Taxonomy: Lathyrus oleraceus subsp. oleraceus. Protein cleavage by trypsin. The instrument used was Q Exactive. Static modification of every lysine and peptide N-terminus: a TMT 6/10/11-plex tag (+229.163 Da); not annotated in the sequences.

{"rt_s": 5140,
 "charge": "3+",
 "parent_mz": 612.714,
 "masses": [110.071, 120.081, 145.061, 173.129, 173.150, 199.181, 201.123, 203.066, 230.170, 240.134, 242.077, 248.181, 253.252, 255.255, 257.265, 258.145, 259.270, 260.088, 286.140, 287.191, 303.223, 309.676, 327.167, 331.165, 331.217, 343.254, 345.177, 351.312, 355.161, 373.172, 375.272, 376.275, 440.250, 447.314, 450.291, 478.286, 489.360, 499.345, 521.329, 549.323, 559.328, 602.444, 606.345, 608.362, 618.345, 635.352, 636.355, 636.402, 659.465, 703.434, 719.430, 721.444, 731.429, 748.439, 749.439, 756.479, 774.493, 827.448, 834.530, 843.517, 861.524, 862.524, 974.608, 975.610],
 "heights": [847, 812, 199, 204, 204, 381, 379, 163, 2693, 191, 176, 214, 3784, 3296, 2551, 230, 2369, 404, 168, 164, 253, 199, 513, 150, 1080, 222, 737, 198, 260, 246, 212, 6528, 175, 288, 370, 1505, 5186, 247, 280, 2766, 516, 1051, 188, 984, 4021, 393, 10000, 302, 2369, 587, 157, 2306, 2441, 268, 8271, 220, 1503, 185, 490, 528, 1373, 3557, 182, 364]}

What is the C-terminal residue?
K, that is, lysine.

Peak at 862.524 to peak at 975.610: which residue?
A difference of 113.086 is observed; it matches leucine or isoleucine (L/I), residue mass 113.084.

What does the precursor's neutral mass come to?
Computed: 1835.120 Da. Method: (m/z − 1.00728) × 3.

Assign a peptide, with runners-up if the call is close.
TFASLILSN(+0.98)GLIK
Confidence: 99%
Close rivals: nothing close

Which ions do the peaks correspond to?
120.081 [immonium F]; 173.129 [internal-SL-CO]; 201.123 [internal-SL]; 203.066 [internal-SN(+0.98)]; 230.170 [cleaved tag]; 242.077 [internal-SN(+0.98)G-H2O]; 260.088 [internal-SN(+0.98)G]; 286.140 [internal-N(+0.98)GL]; 303.223 [a1]; 331.217 [b1]; 373.172 [internal-LSN(+0.98)G]; 376.275 [y1]; 450.291 [a2]; 478.286 [b2]; 489.360 [y2]; 521.329 [a3]; 549.323 [b3]; 602.444 [y3]; 608.362 [a4]; 618.345 [b4-H2O]; 636.355 [b4]; 659.465 [y4]; 721.444 [a5]; 731.429 [b5-H2O]; 749.439 [b5]; 774.493 [y5]; 834.530 [a6]; 843.517 [y6-H2O]; 861.524 [y6]; 862.524 [b6]; 974.608 [y7]; 975.610 [b7]

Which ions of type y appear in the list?
y1, y2, y3, y4, y5, y6 and y7.